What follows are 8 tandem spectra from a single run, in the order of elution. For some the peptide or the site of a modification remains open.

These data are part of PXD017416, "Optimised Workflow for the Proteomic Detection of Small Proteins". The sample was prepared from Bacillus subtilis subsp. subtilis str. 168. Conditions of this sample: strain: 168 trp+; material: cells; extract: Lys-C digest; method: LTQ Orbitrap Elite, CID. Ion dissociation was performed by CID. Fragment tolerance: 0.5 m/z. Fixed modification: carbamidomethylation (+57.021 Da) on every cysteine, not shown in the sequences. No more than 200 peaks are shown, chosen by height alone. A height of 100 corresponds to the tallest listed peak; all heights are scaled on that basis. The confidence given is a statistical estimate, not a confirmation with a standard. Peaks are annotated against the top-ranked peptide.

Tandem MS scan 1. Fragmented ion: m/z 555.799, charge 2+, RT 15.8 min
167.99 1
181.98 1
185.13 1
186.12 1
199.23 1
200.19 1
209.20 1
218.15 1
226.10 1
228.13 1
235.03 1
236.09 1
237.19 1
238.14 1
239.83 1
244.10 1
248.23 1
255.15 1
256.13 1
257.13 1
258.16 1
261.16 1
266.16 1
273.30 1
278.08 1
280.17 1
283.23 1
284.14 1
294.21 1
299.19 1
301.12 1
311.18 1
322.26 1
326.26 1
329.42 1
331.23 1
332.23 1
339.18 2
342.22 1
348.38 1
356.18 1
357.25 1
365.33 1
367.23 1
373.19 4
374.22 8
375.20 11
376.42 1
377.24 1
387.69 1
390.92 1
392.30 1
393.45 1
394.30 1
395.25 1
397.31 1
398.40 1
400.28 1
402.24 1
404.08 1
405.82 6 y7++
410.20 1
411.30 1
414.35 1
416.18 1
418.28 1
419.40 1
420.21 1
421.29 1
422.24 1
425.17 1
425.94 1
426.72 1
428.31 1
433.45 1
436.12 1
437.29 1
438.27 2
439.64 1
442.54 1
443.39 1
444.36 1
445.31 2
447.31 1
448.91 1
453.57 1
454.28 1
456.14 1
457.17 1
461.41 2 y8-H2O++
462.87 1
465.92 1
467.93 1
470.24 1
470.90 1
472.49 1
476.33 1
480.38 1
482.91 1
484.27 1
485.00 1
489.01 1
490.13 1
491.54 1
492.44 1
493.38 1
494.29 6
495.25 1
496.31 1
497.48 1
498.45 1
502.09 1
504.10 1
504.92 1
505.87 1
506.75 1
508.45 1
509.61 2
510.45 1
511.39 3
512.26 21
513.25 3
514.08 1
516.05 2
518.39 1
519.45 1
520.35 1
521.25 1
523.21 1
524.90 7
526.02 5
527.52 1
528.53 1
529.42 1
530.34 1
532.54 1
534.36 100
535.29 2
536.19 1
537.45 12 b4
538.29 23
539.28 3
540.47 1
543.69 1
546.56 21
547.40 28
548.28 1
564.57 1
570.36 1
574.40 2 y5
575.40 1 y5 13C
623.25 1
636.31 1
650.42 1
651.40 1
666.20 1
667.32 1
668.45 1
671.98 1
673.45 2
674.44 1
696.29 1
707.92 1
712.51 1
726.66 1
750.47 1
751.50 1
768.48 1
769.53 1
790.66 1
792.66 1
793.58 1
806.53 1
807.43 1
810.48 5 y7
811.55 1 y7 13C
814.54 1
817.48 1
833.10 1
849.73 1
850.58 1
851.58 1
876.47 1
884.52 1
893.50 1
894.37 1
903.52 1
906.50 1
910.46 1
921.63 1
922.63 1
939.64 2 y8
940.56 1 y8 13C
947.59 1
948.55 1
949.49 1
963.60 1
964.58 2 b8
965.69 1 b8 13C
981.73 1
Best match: K[+43.0058]EHVENLAK, more likely than not, 65%; or [+43.0058]-KEHVENLAK, less likely, 25%
Organism: Bacillus subtilis

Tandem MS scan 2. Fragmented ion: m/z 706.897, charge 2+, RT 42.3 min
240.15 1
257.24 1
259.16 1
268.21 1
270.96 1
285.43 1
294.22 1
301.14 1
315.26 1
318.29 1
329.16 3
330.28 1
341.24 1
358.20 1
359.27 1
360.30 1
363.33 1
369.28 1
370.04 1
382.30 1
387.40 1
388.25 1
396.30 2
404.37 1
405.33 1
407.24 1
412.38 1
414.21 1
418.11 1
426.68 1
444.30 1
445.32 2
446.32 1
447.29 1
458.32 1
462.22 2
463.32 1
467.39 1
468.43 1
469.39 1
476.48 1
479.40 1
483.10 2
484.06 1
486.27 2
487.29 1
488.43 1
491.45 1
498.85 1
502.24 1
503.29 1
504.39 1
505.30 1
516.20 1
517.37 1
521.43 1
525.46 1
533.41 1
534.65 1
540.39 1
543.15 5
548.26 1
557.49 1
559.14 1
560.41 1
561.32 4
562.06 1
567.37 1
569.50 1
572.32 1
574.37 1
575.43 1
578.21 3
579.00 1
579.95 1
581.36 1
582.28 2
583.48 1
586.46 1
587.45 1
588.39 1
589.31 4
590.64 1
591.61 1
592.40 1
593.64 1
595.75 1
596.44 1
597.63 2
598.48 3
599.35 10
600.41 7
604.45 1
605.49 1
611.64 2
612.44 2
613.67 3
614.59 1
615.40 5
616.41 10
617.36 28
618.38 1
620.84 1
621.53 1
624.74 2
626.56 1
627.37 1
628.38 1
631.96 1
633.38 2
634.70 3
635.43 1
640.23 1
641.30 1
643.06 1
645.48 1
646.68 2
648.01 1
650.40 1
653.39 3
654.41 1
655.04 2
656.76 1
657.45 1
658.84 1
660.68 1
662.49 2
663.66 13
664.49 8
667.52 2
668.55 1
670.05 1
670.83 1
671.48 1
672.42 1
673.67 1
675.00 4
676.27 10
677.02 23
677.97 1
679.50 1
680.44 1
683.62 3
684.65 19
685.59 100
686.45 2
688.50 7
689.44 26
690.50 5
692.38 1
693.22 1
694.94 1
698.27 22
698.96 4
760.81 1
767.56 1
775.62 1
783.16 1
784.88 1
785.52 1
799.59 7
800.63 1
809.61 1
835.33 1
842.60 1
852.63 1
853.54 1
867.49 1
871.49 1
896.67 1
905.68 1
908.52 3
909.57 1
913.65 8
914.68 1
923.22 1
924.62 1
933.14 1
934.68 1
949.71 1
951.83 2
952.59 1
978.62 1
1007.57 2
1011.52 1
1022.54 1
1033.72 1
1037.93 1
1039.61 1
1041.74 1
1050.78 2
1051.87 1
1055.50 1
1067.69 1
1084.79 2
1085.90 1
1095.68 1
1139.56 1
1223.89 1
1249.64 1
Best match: unknown

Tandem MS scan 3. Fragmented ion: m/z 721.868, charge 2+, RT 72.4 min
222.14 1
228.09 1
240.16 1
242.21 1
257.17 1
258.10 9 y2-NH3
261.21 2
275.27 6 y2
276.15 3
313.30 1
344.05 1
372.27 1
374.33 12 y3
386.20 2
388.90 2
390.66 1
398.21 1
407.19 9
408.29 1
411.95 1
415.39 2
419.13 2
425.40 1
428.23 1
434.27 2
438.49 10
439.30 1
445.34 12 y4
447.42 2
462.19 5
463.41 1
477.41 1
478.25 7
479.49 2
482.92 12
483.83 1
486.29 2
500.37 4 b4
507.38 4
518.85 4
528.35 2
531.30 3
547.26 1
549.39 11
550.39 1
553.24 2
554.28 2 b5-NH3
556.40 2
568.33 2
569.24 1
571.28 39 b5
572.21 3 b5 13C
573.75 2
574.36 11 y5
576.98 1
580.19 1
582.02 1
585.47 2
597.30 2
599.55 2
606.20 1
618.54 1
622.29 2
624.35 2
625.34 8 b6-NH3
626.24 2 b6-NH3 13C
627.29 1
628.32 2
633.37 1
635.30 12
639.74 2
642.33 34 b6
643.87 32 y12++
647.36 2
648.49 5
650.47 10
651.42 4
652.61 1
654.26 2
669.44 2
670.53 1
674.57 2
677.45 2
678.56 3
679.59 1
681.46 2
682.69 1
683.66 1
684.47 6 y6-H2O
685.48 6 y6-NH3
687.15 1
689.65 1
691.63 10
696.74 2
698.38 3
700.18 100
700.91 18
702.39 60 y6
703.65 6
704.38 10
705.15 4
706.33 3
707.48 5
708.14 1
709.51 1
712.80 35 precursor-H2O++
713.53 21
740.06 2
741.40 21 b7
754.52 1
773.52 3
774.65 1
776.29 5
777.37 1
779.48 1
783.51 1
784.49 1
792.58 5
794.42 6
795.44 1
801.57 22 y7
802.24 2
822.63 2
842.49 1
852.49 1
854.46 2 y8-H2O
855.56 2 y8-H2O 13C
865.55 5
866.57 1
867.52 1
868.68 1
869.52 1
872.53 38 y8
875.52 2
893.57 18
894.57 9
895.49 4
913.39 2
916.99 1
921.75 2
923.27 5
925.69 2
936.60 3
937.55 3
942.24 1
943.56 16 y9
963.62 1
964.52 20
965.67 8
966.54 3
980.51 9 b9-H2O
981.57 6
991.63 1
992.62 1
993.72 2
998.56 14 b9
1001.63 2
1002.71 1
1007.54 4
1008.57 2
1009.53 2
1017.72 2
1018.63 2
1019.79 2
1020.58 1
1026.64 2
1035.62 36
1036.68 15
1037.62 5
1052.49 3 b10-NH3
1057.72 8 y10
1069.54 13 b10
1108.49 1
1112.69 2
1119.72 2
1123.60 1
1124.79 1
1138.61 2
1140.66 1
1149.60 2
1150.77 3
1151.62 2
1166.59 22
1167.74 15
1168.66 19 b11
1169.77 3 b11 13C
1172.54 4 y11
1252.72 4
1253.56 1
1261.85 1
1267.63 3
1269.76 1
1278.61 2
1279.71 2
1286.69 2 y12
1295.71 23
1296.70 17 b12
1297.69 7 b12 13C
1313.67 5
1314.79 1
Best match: [+43.0058]-LNDNAAVQEAVQK, highly likely, 90%
Cleavages seen: 12 of 12
Organism: Bacillus subtilis

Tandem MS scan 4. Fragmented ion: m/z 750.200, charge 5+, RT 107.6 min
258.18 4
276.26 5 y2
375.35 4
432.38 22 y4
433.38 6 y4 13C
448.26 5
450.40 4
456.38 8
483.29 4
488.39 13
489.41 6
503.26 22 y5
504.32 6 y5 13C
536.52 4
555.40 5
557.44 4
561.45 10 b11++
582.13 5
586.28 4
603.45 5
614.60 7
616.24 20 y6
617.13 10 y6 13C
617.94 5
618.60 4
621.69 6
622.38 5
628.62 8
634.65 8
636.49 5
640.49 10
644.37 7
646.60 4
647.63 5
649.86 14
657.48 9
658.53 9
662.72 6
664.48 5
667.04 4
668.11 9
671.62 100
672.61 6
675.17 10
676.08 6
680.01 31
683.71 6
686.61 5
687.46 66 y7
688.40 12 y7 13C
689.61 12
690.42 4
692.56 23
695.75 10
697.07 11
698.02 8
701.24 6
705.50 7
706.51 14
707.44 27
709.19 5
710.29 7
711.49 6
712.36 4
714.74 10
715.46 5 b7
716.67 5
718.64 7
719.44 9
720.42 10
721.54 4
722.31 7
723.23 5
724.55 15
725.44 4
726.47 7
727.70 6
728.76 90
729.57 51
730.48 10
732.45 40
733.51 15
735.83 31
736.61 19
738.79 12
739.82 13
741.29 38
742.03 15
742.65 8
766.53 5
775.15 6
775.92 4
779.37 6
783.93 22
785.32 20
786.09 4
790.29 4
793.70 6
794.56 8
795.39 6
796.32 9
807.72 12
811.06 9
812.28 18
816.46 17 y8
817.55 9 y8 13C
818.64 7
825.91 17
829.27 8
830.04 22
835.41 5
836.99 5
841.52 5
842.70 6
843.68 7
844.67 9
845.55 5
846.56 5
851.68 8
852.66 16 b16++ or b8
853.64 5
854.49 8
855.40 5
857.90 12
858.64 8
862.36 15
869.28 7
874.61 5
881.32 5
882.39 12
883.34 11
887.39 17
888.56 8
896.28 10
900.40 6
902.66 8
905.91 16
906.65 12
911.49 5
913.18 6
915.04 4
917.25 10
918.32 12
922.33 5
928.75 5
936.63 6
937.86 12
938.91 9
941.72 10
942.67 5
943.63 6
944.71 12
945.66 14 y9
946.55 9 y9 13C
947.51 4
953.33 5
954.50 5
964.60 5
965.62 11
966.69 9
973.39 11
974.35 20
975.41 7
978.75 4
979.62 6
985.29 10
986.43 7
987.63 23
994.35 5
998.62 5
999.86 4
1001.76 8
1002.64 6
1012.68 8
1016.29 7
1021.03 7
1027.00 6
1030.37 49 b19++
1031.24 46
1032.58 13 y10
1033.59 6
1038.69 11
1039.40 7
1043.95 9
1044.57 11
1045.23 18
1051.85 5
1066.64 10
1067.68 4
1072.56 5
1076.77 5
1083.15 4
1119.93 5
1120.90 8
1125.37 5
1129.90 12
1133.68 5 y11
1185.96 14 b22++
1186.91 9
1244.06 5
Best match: LAVQSTDHPTALVLTRQNLPTIDQTSEEALAGVEK with an M+1 precursor, highly likely, 85%
Cleavages seen: 13 of 34
Organism: Bacillus subtilis

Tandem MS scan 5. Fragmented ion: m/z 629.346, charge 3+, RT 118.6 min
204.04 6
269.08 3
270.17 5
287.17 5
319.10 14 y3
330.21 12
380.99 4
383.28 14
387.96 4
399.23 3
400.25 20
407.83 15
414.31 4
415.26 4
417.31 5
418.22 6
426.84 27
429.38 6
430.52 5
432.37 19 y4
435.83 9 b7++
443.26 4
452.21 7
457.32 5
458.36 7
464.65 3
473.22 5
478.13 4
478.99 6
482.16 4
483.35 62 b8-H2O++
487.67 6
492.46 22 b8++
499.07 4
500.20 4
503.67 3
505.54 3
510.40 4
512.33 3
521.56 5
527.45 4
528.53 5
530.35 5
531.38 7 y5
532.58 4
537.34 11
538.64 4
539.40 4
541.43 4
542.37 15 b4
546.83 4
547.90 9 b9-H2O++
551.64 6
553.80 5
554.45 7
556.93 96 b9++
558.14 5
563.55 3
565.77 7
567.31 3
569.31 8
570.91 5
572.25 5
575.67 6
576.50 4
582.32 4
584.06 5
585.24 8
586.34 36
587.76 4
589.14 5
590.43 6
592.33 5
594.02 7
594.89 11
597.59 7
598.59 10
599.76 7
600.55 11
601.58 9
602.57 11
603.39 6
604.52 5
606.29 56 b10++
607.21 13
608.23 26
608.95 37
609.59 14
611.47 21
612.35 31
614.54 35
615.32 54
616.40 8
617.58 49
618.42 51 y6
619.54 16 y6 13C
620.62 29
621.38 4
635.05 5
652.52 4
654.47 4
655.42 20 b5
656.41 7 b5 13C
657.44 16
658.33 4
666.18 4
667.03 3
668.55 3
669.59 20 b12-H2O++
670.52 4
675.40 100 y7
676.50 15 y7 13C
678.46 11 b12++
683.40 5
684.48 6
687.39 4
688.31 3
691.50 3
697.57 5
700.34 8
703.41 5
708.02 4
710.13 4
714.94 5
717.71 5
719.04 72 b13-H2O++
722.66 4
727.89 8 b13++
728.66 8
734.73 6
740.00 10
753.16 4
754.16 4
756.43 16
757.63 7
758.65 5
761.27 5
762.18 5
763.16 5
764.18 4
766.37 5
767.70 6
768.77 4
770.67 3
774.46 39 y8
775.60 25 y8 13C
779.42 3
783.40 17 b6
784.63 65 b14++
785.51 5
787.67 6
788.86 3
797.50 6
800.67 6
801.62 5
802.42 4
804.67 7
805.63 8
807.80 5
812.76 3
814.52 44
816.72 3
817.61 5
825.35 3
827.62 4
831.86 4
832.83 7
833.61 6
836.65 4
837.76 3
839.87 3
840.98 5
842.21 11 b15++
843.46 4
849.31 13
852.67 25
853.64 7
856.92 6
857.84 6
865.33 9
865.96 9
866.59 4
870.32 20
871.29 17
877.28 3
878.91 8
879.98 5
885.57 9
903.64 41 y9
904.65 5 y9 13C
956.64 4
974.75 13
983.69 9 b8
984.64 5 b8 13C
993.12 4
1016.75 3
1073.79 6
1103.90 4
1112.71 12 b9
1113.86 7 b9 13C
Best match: [+43.0058]-KQELLQSLEVGSVLDGK, about even, 55%; or K[+43.0058]QELLQSLEVGSVLDGK, less likely, 20%

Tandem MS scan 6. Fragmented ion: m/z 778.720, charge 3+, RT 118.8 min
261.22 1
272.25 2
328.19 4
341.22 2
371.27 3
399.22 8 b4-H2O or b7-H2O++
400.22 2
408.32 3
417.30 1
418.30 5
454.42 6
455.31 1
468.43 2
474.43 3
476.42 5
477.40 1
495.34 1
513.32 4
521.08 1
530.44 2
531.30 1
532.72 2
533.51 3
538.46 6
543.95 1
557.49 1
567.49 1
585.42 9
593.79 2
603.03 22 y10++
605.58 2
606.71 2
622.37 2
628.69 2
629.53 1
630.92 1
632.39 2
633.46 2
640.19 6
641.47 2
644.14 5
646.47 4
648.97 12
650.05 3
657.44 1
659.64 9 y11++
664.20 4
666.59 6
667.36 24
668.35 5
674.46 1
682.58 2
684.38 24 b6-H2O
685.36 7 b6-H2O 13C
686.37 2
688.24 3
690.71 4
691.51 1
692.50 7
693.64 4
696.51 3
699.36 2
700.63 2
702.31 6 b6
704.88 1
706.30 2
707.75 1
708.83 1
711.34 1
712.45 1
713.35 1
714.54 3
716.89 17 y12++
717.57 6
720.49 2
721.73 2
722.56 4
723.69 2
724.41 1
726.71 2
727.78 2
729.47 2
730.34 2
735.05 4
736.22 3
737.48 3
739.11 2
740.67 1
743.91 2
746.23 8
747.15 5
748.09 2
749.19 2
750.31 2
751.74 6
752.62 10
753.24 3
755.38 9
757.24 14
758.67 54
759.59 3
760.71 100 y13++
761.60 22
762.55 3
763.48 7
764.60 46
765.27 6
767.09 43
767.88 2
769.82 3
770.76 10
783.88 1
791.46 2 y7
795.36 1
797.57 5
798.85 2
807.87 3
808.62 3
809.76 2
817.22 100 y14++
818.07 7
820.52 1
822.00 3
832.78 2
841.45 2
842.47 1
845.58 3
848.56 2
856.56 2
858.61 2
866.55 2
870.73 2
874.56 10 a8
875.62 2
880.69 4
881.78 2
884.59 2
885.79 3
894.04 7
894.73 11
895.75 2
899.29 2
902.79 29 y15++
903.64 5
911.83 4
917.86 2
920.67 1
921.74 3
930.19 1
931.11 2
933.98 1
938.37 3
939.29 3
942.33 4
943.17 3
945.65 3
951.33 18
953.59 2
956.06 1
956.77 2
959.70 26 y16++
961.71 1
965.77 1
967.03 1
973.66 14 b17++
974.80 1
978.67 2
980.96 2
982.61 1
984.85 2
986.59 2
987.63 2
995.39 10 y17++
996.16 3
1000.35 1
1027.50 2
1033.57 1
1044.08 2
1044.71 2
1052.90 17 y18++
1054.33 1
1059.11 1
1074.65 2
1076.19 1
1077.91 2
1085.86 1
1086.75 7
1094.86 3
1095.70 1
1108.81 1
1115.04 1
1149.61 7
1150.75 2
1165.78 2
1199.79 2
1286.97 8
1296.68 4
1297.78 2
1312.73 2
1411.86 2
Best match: ETDANK[+43.0058]LSDIEQRVSESIEK, highly likely, 90%
Cleavages seen: 11 of 19
Organism: Bacillus subtilis

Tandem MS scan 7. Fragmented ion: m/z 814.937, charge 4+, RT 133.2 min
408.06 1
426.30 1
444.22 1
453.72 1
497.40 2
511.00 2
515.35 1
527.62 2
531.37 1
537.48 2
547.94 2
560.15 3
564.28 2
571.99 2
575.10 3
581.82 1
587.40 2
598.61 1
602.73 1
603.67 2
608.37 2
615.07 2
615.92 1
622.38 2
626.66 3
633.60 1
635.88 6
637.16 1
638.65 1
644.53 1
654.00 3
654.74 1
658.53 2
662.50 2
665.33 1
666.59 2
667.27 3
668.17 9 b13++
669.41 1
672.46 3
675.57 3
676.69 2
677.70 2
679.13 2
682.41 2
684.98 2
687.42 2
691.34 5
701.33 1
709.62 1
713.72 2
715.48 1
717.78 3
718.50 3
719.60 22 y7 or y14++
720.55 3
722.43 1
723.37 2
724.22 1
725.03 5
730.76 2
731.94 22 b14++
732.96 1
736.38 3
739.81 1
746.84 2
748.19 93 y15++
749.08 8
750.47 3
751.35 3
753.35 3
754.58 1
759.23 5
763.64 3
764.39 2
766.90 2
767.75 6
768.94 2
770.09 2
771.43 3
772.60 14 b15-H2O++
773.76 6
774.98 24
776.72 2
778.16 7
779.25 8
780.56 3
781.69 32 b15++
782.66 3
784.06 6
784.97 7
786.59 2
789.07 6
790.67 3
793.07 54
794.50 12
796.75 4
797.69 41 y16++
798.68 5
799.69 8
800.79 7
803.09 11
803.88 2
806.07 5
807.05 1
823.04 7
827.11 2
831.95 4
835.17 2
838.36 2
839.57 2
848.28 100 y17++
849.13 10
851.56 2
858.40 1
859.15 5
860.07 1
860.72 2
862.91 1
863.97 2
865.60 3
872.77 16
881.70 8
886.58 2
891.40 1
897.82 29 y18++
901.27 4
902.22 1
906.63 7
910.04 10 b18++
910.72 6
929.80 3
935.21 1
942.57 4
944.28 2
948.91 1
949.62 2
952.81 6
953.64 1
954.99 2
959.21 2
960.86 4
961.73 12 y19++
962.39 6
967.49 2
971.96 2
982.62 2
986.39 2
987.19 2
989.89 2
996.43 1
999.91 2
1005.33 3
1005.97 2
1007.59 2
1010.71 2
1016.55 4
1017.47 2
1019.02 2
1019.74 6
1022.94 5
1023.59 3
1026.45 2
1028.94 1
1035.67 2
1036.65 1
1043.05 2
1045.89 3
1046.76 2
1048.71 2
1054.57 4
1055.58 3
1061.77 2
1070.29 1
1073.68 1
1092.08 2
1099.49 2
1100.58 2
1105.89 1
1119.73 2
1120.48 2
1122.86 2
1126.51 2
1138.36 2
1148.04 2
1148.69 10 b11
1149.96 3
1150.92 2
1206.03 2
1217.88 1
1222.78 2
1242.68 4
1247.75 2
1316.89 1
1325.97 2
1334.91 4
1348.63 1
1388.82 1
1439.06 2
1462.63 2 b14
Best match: LGAGLDHLELEGEQVTVGGGYSVVRLATSLSK with an M+1 precursor, almost certain, 99%
Cleavages seen: 7 of 31
Organism: Bacillus subtilis

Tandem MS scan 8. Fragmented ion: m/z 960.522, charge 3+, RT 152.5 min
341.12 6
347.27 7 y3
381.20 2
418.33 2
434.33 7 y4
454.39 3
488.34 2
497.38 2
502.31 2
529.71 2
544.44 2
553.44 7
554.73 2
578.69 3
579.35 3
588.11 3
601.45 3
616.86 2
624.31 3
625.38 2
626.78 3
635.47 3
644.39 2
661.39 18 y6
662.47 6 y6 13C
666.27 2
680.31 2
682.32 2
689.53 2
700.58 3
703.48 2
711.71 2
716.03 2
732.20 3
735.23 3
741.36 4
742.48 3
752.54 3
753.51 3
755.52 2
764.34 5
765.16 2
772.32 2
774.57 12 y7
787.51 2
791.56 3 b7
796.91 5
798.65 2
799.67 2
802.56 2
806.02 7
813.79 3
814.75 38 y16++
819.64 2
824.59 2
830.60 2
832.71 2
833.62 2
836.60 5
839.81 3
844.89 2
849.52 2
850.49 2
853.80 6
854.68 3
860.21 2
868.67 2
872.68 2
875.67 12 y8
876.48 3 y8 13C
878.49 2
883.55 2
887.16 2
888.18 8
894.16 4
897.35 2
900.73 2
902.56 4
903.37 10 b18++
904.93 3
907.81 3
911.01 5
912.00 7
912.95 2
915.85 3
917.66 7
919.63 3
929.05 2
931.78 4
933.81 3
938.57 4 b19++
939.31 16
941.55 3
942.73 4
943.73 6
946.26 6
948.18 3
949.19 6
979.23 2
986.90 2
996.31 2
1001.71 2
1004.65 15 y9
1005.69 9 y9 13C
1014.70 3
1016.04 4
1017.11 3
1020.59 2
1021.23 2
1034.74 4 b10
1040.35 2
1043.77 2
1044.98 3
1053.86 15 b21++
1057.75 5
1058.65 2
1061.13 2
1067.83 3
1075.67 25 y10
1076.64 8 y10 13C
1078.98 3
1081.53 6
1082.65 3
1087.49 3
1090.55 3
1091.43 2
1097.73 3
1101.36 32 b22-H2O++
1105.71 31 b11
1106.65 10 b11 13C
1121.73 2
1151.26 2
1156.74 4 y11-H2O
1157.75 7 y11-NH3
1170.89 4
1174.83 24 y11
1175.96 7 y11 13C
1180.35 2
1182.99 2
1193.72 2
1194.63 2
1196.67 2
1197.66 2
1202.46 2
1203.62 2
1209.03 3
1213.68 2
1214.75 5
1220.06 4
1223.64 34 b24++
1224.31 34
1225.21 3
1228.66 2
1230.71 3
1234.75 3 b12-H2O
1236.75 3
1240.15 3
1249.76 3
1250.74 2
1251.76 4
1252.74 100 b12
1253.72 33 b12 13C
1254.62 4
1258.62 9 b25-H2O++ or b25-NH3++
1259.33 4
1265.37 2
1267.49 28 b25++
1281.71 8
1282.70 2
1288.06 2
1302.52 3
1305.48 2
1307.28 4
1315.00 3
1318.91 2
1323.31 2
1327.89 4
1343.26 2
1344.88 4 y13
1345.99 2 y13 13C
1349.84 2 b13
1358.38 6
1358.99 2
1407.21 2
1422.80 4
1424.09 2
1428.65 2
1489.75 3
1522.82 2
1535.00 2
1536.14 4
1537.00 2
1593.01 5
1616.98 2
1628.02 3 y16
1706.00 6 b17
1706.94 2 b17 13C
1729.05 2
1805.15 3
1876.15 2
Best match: [+43.0058]-SLAILIHGDAAFPGEGIVAETLNLSSLK, about even, 55%